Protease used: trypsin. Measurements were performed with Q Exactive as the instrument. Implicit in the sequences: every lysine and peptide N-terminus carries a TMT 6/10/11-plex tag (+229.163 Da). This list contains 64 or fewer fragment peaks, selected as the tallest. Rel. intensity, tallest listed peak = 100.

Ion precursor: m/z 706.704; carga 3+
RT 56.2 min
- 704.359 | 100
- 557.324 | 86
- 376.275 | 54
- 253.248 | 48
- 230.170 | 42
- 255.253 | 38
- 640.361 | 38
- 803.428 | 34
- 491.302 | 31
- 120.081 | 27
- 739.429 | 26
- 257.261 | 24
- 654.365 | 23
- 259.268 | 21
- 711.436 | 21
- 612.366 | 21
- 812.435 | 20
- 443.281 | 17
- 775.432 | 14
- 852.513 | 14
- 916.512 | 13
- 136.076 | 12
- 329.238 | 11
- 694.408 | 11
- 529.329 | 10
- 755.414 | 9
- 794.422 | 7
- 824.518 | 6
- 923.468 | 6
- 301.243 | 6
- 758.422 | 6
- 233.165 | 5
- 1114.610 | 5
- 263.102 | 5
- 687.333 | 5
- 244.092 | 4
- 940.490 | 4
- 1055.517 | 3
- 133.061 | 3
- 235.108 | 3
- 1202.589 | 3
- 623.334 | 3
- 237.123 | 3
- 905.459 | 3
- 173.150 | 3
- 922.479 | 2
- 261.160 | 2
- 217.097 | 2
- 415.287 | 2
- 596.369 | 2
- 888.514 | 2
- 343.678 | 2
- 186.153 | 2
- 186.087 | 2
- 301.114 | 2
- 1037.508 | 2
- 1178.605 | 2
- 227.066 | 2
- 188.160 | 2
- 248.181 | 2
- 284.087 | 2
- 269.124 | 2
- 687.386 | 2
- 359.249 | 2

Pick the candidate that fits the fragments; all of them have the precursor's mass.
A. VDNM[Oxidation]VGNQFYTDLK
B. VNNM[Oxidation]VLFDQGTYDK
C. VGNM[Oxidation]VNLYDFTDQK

The peptide is VNNM[Oxidation]VLFDQGTYDK (B). The number of matched b and y ions is 2 for A, 15 for B and 2 for C.

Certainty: confident, 99%
Peak annotations: 704.36 [b4], 557.32 [b3], 376.28 [y1], 230.17 [cleaved tag], 640.36 [b4-CH4SO], 803.43 [b5], 491.30 [y2], 120.08 [imm. F], 739.43 [b5-CH4SO], 654.37 [y3], 812.44 [y5], 443.28 [b2], 775.43 [a5], 852.51 [b6-CH4SO], 916.51 [b6], 136.08 [imm. Y], 329.24 [b1], 529.33 [a3], 755.41 [y4], 794.42 [y5-H2O], 923.47 [y6-NH3], 301.24 [a1], 233.17 [int LF-CO], 1114.61 [b8-CH4SO], 263.10 [int FD], 687.33 [b4-NH3], 244.09 [int DQ], 940.49 [y6], 1055.52 [y7], 235.11 [int FD-CO], 1202.59 [y8], 922.48 [y6-H2O], 261.16 [int LF], 415.29 [a2], 888.51 [a6], 186.09 [int QG], 301.11 [int DQG], 1037.51 [y7-H2O], 1178.61 [b8], 359.25 [y1-NH3]